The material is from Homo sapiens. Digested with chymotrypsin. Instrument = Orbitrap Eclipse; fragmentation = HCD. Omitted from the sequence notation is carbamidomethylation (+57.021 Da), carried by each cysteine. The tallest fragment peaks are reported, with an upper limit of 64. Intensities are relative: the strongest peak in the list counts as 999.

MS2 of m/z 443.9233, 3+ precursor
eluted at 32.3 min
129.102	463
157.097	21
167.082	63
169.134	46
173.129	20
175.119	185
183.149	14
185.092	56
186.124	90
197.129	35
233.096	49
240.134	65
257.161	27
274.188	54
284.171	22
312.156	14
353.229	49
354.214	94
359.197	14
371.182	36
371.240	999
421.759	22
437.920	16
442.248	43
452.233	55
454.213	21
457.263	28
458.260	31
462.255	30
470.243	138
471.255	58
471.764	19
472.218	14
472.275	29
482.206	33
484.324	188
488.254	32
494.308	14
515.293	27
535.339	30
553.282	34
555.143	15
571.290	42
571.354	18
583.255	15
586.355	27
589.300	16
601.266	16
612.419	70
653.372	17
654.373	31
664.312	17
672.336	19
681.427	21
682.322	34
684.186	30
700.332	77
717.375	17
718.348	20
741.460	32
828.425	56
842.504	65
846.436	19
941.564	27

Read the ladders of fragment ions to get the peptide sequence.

Converting the precursor at m/z 443.9233 (3+) to neutral mass gives 1328.748 Da.

For the y series, read from the C-terminus and start from water plus a proton (19.018):
y1 175.119: +156.101 = R
y2 274.188: +99.069 = V
y3 371.240: +97.052 = P
y4 484.324: +113.084 = L/I
y5 612.419: +128.095 = K
y6 741.460: +129.041 = E
y7 842.504: +101.044 = T
MH+ minus the last y ion: 487.25 = residues not identified by this step

b series, read from the N-terminus, starting from a proton (1.007):
b? 488.254: +487.247 = residues not identified by this step
b? 589.300: +101.046 = T
b? 718.348: +129.048 = E
b? 846.436: +128.088 = K

The steps fix {487.247}TEKLPVR, where a mass stands for residues that they leave open. Each L may be isoleucine.

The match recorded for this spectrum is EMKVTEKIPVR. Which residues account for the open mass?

487.247 Da is EMKV, whose residues add up to 487.246.
The peptide's calculated mass is 1328.749 Da.

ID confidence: confident
Assignments:
| m/z | ion |
|---|---|
| 169.134 | internal-PV-CO |
| 175.119 | y1 |
| 186.124 | y3++ |
| 197.129 | internal-PV |
| 233.096 | a2 |
| 257.161 | y2-NH3 |
| 274.188 | y2 |
| 353.229 | y3-H2O |
| 354.214 | y3-NH3 |
| 371.240 | y3 |
| 421.759 | y7++ |
| 437.920 | parent-H2O+++ |
| 458.260 | internal-KVTE |
| 470.243 | b4-H2O |
| 471.255 | b8-H2O++ |
| 472.275 | internal-TEKI |
| 484.324 | y4 |
| 488.254 | b4 |
| 535.339 | y9++ |
| 571.290 | b5-H2O |
| 589.300 | b5 |
| 612.419 | y5 |
| 700.332 | b6-H2O |
| 718.348 | b6 |
| 741.460 | y6 |
| 828.425 | b7-H2O |
| 842.504 | y7 |
| 846.436 | b7 |